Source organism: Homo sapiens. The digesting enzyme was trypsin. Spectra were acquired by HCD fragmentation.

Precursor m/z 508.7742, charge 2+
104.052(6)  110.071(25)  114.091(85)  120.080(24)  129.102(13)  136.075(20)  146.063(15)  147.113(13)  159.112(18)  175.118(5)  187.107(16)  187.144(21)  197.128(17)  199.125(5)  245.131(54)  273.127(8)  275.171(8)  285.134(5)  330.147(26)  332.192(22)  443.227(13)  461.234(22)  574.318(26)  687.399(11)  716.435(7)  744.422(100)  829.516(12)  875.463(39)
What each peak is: imm(M) = 104.052, a1 = 114.091, y1-H2O = 129.102, y1 = 147.113, a2 = 245.131, b2 = 273.127, y2 = 275.171, b3 = 330.147, y3 = 332.192, b4 = 443.227, y4 = 461.234, y5 = 574.318, y6 = 687.399, y7 = 744.422, y8 = 875.463
Putative peptide: (ac)-VMGLIEGQK
P(correct): 99%
Could also be: none in contention
Theoretical neutral mass: 1015.5372 Da; Precursor mass error: -3.3 ppm; Explained intensity: 70%; Source protein: Aldehyde dehydrogenase, dimeric NADP-preferring (ALDH3A1, P30838); Measured neutral mass: 1015.534 Da